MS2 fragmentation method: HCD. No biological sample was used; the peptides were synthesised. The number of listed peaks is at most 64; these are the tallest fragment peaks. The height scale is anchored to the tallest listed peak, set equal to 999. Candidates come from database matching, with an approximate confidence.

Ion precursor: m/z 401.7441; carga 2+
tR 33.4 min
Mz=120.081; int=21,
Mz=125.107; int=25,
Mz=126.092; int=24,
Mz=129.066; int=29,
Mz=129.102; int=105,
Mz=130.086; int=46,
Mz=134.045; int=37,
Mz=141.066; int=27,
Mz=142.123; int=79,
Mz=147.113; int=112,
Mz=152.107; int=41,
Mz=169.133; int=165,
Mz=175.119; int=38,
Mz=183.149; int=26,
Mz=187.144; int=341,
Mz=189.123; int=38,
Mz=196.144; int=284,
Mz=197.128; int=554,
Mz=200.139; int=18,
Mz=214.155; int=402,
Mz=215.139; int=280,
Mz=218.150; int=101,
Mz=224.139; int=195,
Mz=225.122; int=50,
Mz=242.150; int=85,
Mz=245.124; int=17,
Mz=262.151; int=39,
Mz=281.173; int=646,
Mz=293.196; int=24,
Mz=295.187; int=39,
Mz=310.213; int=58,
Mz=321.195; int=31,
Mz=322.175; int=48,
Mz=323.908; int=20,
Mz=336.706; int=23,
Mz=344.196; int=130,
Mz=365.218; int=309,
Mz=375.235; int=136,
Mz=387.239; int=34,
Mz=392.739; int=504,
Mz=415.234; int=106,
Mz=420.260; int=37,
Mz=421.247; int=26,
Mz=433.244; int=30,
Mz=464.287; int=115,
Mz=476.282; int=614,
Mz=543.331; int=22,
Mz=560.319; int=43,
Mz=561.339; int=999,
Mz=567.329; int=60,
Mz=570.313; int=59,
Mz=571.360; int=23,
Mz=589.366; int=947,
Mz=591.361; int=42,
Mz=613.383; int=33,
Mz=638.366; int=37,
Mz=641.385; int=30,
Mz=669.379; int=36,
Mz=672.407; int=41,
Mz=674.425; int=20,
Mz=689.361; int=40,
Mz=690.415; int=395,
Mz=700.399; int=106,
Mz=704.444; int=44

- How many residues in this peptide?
  Its length is 7 residues.

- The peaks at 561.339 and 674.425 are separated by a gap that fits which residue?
  The spacing of 113.086 matches leucine or isoleucine (L/I), whose residue mass is 113.084.

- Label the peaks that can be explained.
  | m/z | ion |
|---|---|
| 147.113 | y1 +K |
| 218.150 | y2 +A |
| 365.218 | y3 +F |
| 464.287 | y4 +V |
| 561.339 | y5 +P |
| 281.173 | y5++ |
| 674.425 | y6 +L |
| 242.150 | b2 +QL |
| 129.102 | y1-H2O |
| 130.086 | y1-NH3 |
| 200.139 | y2-H2O |
| 224.139 | b2-H2O |
| 225.122 | b2-NH3 |
| 321.195 | b3-H2O |
| 322.175 | b3-NH3 |
| 420.260 | b4-H2O |
| 421.247 | b4-NH3 |
| 567.329 | b5-H2O |
| 638.366 | b6-H2O |
| 214.155 | a2 |
| 392.739 | precursor-H2O++ |
| 169.133 | PV-CO internal |
| 197.128 | PV internal |
| 310.213 | LPV internal |
| 344.196 | PVF internal |
| 415.234 | PVFA internal |
| 120.081 | immonium F |

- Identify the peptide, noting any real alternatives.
  QLPVFAK - 99%

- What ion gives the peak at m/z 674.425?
  The annotation at m/z 674.425 is y6, which stands for the last 6 residues (LPVFAK), charge 1+.